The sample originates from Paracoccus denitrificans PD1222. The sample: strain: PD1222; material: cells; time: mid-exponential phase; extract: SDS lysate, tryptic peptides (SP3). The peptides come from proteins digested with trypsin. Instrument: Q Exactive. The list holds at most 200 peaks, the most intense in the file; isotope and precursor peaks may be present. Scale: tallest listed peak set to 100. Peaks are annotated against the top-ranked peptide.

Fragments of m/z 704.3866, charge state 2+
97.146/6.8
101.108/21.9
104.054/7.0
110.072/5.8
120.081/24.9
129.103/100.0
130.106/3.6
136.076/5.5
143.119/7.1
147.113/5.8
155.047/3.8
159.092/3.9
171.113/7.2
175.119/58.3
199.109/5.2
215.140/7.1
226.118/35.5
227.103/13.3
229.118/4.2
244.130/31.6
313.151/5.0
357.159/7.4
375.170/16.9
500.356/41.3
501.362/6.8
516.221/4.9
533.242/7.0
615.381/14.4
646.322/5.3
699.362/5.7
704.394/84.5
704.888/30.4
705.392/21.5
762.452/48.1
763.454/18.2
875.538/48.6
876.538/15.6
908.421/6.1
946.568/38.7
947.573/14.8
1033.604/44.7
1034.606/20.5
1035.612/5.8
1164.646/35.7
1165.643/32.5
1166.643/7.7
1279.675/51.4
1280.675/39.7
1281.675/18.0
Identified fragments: [(175.119, "y1 +R"), (500.356, "y4 +LVL"), (615.381, "y5 +D"), (762.452, "y6 +F"), (875.538, "y7 +L"), (946.568, "y8 +A"), (1033.604, "y9 +S"), (1164.646, "y10 +M"), (1279.675, "y11 +D"), (244.130, "b2 +KD"), (375.170, "b3 +M"), (533.242, "b5 +SA"), (646.322, "b6 +L"), (908.421, "b8 +FD"), (226.118, "b2-H2O"), (227.103, "b2-NH3"), (357.159, "b3-H2O"), (101.108, "a1"), (229.118, "internal-DL"), (104.054, "imm(M)"), (120.081, "imm(F)"), (501.362, "y4 isotope"), (763.454, "y6 isotope"), (876.538, "y7 isotope"), (947.573, "y8 isotope"), (1034.606, "y9 isotope"), (1035.612, "y9 2nd isotope"), (1165.643, "y10 isotope"), (1166.643, "y10 2nd isotope"), (1280.675, "y11 isotope"), (1281.675, "y11 2nd isotope")]
Peptide call: KDMSALFDLVLR
ID confidence: 0.99
Next best: none in contention
Modified residues: none
Theoretical neutral mass: 1406.7592 Da
Cleavages seen: 9 of 11
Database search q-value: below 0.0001
Protein's organism: Paracoccus denitrificans
Observed mass: 1406.759 Da
Order not fixed by the main ion series: L9-L11